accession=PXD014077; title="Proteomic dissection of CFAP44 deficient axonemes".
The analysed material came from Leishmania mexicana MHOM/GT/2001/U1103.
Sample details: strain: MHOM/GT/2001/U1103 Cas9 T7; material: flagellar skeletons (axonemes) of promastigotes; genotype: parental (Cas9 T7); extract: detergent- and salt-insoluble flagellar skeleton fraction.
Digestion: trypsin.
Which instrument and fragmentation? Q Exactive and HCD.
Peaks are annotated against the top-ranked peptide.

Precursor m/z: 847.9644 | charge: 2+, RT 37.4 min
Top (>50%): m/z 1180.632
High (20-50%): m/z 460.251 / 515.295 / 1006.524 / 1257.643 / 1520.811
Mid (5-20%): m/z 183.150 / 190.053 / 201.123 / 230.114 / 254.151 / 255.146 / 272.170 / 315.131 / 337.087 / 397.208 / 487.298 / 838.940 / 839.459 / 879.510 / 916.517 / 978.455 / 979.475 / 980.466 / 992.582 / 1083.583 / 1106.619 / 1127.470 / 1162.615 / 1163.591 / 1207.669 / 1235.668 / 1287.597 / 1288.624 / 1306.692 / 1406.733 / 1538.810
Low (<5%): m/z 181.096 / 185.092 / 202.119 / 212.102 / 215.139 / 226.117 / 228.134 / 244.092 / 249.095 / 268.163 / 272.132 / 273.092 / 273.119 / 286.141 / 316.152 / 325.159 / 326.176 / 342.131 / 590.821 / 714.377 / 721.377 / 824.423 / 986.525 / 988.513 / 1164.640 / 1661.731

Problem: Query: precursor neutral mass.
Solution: Subtract 1.00728 from the m/z and multiply the result by 2: 1693.914 Da.

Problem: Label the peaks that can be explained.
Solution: 460.251 (y4); 986.525 (y9); 1083.583 (y10 +P); 1180.632 (y11 +P); 590.821 (y11^2); 515.295 (b5); 879.510 (b9); 992.582 (b10 +L); 1106.619 (b11 +N); 1235.668 (b12 +E); 1306.692 (b13 +A); 1520.811 (b15 +VD); 272.132 (y2-H2O); 273.119 (y2-NH3); 1162.615 (y11-H2O); 1163.591 (y11-NH3); 1406.733 (y13-NH3); 254.151 (b3-H2O); 487.298 (a5); 839.459 (parent-NH3^2); 201.123 (internal TV); 228.134 (internal LN); 244.092 (internal NE); 268.163 (internal PAV); 286.141 (internal AVD); 315.131 (internal NEA)

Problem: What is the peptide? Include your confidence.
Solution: ATVSRPPAVLNEAVDR
Confidence: 99%
Lower-ranked matches: -

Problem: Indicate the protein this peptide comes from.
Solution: Tyrosine aminotransferase (LMXM_36_2360, E9AT13), residues 423 to 438.

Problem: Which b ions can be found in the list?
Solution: b5, b9, b10, b11, b12, b13 and b15.